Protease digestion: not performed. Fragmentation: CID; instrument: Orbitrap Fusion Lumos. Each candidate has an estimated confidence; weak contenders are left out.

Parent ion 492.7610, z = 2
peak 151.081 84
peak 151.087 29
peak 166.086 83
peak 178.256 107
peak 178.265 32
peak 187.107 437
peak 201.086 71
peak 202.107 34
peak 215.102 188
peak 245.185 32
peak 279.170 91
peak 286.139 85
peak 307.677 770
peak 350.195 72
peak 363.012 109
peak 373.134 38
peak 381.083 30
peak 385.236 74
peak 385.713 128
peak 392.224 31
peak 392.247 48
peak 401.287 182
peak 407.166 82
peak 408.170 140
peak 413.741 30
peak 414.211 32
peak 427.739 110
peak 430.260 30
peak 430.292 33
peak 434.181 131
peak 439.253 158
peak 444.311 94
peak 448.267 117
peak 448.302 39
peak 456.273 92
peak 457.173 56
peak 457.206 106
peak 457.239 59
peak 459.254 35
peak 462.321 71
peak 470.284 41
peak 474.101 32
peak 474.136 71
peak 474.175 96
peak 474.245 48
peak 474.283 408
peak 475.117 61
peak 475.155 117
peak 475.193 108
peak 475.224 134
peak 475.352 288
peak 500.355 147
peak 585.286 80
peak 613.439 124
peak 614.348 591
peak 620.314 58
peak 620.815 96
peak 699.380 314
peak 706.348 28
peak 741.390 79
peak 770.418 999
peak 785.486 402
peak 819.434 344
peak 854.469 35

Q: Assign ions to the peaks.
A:
166.09	y1
279.17	y2
699.38	y6
350.20	y6^2
770.42	y7
385.71	y7^2
215.10	b2
286.14	b3
706.35	b7
819.43	b8
187.11	a2

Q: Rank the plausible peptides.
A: DVAPHVSLF
Confidence in the match: 95%
Close rivals: none
Further peaks fit a co-eluting peptide: AEGDLVRLL, 2+, precursor 493.29. Ions: b2 201.09, y2 245.19, b4 373.13, y3 401.29, y4 500.36, b6 585.29, y5 613.44, b7 741.39, y7 785.49, b8 854.47